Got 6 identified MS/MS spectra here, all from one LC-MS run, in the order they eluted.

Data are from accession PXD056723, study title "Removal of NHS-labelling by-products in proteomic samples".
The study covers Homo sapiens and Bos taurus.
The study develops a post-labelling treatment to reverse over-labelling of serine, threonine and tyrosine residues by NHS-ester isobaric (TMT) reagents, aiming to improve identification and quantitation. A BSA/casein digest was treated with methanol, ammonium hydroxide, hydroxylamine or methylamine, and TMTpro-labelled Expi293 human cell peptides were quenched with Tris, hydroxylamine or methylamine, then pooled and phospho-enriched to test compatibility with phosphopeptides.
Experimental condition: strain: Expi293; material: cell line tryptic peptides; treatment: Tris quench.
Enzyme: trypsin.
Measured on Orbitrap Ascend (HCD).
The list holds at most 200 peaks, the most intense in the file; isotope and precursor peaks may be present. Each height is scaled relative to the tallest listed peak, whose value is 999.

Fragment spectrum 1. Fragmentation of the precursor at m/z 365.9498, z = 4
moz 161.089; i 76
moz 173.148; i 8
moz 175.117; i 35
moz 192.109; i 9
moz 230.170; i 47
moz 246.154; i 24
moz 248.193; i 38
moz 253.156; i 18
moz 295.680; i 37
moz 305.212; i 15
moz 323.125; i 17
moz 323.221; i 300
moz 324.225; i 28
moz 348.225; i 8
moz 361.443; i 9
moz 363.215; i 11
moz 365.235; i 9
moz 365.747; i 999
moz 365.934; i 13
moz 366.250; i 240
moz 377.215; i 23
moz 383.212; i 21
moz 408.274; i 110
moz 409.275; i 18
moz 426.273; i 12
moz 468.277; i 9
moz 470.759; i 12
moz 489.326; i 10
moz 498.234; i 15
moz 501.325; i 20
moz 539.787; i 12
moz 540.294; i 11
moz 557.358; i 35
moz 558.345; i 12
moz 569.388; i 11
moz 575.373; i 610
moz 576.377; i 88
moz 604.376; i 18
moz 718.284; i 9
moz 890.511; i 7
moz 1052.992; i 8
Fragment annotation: y1 +R (175.12); y2 +A (246.15); y3 +H (383.21); y3^2 (192.11); y4 +D (498.23); b2^2 +(tmtpro)-ER (295.68); b3^2 +Y (377.22); b6^2 +PLD (539.79); precursor-18^4 (361.44); tag ion (305.21)
Sequence: (tmtpro)-ERYPLDHAR (very likely, 85%); else (tmtpro)-ERYPIDHAR (long shot, 5%)
Modified residues: a TMTpro tag on the N-terminus; Chemical formula: C58[13C]7H102N18[15N]2O18; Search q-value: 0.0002

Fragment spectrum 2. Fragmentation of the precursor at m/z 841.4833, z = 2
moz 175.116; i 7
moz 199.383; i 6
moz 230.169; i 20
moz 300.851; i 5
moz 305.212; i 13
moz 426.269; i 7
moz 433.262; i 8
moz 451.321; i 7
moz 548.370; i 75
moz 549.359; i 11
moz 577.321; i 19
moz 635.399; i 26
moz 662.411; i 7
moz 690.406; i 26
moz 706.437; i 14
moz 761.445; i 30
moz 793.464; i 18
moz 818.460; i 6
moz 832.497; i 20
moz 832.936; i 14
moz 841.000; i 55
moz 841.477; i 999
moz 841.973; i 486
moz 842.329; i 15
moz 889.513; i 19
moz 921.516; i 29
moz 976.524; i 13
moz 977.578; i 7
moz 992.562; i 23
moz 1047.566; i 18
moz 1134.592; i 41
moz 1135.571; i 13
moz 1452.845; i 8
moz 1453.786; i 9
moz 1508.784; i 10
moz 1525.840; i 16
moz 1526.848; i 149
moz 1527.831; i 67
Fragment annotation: y1 +K(tmtpro) (451.32); y2 +P (548.37); y3 +S (635.40); y4 +A (706.44); y5 +S (793.46); y7 +GA (921.52); y8 +A (992.56); b2 +(tmtpro)-GA (433.26); b4 +GS (577.32); b5 +I (690.41); b6 +A (761.45); b7 +G (818.46); b8 +A (889.51); b9 +S (976.52); b10 +A (1047.57); b11 +S (1134.59); a5 (662.41); precursor^2 (841.48); tag ion (305.21); precursor^2 isotope (841.97)
Sequence: (tmtpro)-GAGSIAGASASPK(tmtpro) (near certain, 99%)
Modified residues: a TMTpro tag on the N-terminus and a TMTpro tag on K13; Chemical formula: C60[13C]14H126N16[15N]4O23; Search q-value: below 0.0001; Protein match: Desmoplakin (DSP, P15924); Taxon: Homo sapiens

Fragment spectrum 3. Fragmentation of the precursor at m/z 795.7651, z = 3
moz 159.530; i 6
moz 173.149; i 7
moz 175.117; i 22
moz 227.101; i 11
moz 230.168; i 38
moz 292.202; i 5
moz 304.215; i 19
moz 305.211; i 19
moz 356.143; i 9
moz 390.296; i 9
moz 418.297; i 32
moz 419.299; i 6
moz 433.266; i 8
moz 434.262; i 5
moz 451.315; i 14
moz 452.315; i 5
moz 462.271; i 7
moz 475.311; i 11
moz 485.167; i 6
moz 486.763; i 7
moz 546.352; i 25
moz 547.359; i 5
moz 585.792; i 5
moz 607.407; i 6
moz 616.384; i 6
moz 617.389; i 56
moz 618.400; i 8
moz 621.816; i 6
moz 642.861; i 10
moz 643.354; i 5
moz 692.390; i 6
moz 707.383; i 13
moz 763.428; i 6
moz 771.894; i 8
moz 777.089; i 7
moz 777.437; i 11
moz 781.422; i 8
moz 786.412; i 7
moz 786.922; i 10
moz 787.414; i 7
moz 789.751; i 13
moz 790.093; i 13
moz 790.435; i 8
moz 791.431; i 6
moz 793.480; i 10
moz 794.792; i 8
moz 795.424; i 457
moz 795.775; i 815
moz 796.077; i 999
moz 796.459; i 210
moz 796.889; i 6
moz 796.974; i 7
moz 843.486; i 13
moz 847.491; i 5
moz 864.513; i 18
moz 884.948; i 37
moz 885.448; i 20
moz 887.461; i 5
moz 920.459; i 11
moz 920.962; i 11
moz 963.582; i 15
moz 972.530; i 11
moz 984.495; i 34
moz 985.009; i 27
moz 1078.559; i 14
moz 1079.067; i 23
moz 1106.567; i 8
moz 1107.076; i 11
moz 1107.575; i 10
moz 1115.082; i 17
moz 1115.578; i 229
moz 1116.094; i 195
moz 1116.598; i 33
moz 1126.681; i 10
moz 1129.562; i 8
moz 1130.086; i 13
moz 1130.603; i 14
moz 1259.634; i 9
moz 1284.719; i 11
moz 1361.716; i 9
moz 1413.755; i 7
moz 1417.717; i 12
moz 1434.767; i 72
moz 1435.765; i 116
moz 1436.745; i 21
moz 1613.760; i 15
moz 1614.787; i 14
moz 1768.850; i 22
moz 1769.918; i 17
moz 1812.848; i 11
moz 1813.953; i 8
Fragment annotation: y1 +R (175.12); y2 +K(tmtpro) (607.41); y2^2 (304.22); y4 +GE (793.48); y5 +A (864.51); y6 +V (963.58); y9 +SAY (1284.72); y9^2 (642.86); y10 +E (1413.76); y10^2 (707.38); y11^2 +E (771.89); y13^2 +PE (884.95); y14^2 +A (920.46); y16^2 +GA (984.50); b1 +(tmtpro)-L (418.30); b2 +G (475.31); b3 +A (546.35); b4 +A (617.39); b6 +PE (843.49); b7 +E (972.53); b10 +ESA (1259.63); y5-17 (847.49); a1 (390.30); precursor-18^3 (789.75); internal PEE (356.14); tag ion (305.21); b1 isotope (419.30); b3 isotope (547.36); precursor-18^3 isotope (790.09); y13^2 isotope (885.45); y14^2 isotope (920.96)
Sequence: (tmtpro)-LGAAPEEESAYVAGEK(tmtpro)R (near certain, 99%)
Modified residues: a TMTpro tag on the N-terminus and a TMTpro tag on K16; Chemical formula: C92[13C]14H171N23[15N]4O34; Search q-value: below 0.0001; Protein match: NSFL1 cofactor p47 (NSFL1C, Q9UNZ2); Taxon: Homo sapiens

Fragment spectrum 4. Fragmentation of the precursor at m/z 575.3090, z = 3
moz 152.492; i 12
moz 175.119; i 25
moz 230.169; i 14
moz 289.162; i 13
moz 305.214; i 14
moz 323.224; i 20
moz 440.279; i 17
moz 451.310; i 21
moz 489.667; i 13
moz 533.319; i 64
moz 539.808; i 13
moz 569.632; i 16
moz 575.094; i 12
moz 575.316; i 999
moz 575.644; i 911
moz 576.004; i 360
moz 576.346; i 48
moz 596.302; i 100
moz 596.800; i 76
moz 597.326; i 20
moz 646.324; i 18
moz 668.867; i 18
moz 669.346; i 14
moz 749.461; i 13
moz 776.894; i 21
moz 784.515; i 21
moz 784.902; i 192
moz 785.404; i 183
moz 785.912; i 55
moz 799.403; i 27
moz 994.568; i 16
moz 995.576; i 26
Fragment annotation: y1 +R (175.12); y3 +GG (289.16); y6 +EEV (646.32); y10^2 (596.30); b2 +(tmtpro)-ID (533.32); b6^2 (539.81); b8^2 +EE (668.87); precursor-17^3 (569.63); precursor^3 (575.32); tag ion (305.21); y10^2 isotope (596.80)
Sequence: (tmtpro)-IDLFEREEVGGR (very likely, 90%)
Modified residues: a TMTpro tag on the N-terminus; Chemical formula: C69[13C]7H123N19[15N]2O24; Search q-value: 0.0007; Protein match: Prenylcysteine oxidase 1 (PCYOX1, Q9UHG3); Taxon: Homo sapiens

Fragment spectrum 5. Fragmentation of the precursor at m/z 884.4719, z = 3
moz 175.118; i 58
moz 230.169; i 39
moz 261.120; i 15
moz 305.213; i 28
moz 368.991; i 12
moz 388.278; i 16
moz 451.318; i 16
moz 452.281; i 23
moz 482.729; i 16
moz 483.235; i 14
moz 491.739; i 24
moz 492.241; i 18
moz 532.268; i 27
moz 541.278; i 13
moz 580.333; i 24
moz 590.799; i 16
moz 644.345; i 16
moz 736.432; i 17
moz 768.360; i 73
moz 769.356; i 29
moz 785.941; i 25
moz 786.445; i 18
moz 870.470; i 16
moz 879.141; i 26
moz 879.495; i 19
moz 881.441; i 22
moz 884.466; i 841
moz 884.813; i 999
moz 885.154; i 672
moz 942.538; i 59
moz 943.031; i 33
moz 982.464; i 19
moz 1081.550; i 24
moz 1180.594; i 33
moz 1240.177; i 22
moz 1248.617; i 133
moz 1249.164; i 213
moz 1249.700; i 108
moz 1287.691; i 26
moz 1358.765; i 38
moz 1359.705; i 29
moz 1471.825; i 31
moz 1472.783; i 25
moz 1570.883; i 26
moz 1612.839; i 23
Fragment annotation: y1 +R (175.12); y6 (768.36); y8 +SK(tmtpro) (1287.69); y8^2 (644.35); y9 +A (1358.77); y10 +I (1471.83); y11 +V (1570.88); y11^2 (785.94); b1 +(tmtpro)-F (452.28); b2 +Q (580.33); b5 +GED (881.44); b6 +T (982.46); b7 +V (1081.55); b8 +V (1180.59); b12^2 (942.54); tag ion (305.21); y11^2 isotope (786.45)
Sequence: (tmtpro)-FQGEDTVVIASK(tmtpro)PYAFDR (near certain, 99%)
Modified residues: a TMTpro tag on the N-terminus and a TMTpro tag on K12; Chemical formula: C109[13C]14H189N25[15N]4O35; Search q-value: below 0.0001; Protein match: Kinesin-1 heavy chain (KIF5B, P33176); Taxon: Homo sapiens

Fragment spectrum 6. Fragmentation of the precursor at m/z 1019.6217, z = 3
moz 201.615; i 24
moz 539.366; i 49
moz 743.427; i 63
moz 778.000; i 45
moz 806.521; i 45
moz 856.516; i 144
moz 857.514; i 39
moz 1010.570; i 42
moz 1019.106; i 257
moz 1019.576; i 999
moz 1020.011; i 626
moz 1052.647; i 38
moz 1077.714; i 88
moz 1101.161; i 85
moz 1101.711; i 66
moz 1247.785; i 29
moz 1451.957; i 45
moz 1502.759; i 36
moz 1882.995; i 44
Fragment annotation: y4 (1077.71); y4^2 (539.37); y9^2 (778.00); y10^2 +G (806.52); y16^2 (1052.65); y17^2 +P (1101.16); b5 (743.43); b6 +L (856.52); b6 isotope (857.51)
Sequence: (tmtpro)-GPGLNLPPPIGGAGPPLGLPK(tmtpro)PK(tmtpro) (very likely, 90%)
Modified residues: a TMTpro tag on the N-terminus, a TMTpro tag on K21 and a TMTpro tag on K23; Chemical formula: C125[13C]21H241N29[15N]6O34; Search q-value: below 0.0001; Protein match: Proline-rich protein PRCC (PRCC, Q92733); Taxon: Homo sapiens